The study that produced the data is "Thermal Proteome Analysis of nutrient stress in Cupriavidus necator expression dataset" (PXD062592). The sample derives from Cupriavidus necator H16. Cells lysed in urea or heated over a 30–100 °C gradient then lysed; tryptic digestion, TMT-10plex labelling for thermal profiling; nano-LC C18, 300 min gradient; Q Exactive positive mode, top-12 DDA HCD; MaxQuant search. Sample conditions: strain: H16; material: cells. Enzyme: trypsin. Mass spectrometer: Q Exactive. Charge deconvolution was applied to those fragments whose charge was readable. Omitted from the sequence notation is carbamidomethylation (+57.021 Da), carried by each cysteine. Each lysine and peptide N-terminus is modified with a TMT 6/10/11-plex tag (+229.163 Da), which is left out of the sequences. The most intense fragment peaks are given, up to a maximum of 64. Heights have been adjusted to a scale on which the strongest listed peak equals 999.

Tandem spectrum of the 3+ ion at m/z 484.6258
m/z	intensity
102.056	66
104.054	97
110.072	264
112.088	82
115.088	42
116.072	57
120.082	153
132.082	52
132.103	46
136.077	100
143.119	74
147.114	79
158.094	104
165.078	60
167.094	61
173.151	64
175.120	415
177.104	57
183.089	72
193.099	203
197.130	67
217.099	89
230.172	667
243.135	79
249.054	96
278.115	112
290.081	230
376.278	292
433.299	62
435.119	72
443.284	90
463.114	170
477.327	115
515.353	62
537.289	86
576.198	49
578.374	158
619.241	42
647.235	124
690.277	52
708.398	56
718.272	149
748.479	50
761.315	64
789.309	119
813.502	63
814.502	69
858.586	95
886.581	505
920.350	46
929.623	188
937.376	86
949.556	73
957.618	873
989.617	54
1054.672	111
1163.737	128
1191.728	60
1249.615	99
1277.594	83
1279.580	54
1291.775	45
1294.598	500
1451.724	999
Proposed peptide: IKGEAPHEL (0.95)
PTMs: only the fixed ones; Calculated mass: 1450.8550 Da; Measured neutral mass: 1450.856 Da; Specificity: one end was not made by the enzyme; Order not fixed by the main ion series: I1-E4
Peaks accounted for:
ion	m/z
b5	957.618
intact tag	230.172
b4	886.581
imm. H	110.072
a5	929.623
a7	1163.737
b6	1054.672
a4	858.586
y2-18	243.135
imm. E	102.056
b7	1191.728
y1	132.103